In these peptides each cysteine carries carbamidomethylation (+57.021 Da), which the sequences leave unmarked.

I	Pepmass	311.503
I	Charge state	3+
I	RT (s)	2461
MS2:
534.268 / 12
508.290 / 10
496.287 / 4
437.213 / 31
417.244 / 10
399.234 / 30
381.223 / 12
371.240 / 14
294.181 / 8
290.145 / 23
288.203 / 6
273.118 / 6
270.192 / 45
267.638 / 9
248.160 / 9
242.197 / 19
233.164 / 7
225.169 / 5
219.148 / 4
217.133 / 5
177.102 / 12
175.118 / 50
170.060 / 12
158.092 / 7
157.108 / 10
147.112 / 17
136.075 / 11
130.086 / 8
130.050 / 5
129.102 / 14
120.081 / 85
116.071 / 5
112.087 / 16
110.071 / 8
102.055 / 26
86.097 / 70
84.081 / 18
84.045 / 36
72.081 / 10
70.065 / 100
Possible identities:
1. RLEPFDR (prob. 99%)
Mods: none
Elemental formula: C41H65N13O12
Matched intensity: 77%
Bonds covered: 5 of 6
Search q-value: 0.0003
Taxon: Mytilus edulis
Observed mass: 931.487 Da
Fragment assignments: 175.118 y1, 290.145 y2, 437.213 y3, 534.268 y4, 267.638 y4++, 270.192 b2, 399.234 b3, 496.287 b4, 157.108 y1-H2O, 158.092 y1-NH3, 273.118 y2-NH3, 381.223 b3-H2O, 242.197 a2, 371.240 a3, 70.065 imm P, 84.045 imm E-H2O, 86.097 imm L/I, 102.055 imm E, 112.087 imm R-NH3, 120.081 imm F

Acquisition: The sample was sourced from Mytilus edulis. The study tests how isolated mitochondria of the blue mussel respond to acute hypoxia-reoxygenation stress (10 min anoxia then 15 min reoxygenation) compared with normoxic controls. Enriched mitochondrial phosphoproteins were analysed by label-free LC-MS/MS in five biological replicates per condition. The sample: material: digestive gland mitochondria; extract: phosphoprotein enrichment; treatment: hypoxia-reoxygenation (10 min anoxia, 15 min reoxygenation). Proteins were subjected to digestion with trypsin. Acquired on Q Exactive.